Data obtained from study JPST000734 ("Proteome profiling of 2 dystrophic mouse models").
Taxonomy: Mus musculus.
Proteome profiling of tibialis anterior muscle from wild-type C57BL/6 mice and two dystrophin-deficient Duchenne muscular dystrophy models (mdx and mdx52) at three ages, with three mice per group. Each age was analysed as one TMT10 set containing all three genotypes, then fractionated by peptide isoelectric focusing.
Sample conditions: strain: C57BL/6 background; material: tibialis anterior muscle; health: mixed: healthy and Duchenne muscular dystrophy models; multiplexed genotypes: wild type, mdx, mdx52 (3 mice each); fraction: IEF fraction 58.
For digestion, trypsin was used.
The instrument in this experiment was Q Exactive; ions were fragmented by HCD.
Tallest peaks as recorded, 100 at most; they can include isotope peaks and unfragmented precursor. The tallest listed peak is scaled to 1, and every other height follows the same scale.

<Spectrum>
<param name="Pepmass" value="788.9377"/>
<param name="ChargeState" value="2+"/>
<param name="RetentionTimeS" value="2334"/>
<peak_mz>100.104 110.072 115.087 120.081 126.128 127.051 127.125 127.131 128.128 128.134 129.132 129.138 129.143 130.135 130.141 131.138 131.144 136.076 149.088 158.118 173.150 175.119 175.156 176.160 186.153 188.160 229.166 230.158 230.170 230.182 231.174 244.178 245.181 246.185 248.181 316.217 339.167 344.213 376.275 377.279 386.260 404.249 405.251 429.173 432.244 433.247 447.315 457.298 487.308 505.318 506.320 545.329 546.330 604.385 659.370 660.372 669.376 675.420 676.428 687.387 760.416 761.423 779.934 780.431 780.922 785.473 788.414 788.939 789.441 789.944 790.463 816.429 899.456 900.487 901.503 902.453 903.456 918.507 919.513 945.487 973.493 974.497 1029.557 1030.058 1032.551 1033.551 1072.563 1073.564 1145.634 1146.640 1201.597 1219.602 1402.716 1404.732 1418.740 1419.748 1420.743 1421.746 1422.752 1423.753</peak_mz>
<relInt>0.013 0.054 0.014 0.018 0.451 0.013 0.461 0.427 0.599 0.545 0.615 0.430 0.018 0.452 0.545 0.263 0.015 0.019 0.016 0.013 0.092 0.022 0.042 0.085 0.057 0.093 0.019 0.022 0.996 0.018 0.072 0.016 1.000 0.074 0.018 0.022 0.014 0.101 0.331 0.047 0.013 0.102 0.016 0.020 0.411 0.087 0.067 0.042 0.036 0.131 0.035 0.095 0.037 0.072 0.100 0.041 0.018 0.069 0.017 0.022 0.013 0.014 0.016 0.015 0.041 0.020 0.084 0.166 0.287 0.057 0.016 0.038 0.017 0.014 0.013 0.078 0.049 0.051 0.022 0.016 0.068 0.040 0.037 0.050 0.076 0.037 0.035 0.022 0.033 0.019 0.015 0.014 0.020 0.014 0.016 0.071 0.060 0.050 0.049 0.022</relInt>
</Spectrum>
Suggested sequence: [TMT6plex]-W[Oxidation]LNENAVEK[TMT6plex]
Estimated probability: 90%
Mods: a TMT 6/10/11-plex tag on the N-terminus, oxidation on W1 and a TMT 6/10/11-plex tag on K9 | Monoisotopic mass: 1575.8663 Da | Error: -3.4 ppm | Intensity explained: 76% | Order not shown by the fragments: E4-N5
Assignments: reporter ion 126.13; reporter ion 127.13; reporter ion 127.13; reporter ion 128.13; reporter ion 128.13; reporter ion 129.13; reporter ion 129.14; reporter ion 129.14; reporter ion 130.14; reporter ion 130.14; reporter ion 131.14; reporter ion 131.14; tag ion 230.17; tag ion isotope 231.17; y1 376.28; y1 isotope 377.28; a1 404.25; a1 isotope 405.25; internal-NENA 429.17; b1 432.24; b1 isotope 433.25; y2-H2O 487.31; y2 505.32; y2 isotope 506.32; b2 545.33; b2 isotope 546.33; y3 604.39; b3 659.37; b3 isotope 660.37; y4 675.42; y4 isotope 676.43; precursor-H2O 2+ 779.93; precursor-H2O 2+ isotope 780.43; precursor 2+ 788.94; precursor 2+ isotope 789.44; precursor 2+ 2nd isotope 789.94; b5 902.45; b5 isotope 903.46; y6 918.51; y6 isotope 919.51; b6 973.49; b6 isotope 974.50; y7 1032.55; y7 isotope 1033.55; b7 1072.56; b7 isotope 1073.56; y8 1145.63; y8 isotope 1146.64; b8 1201.60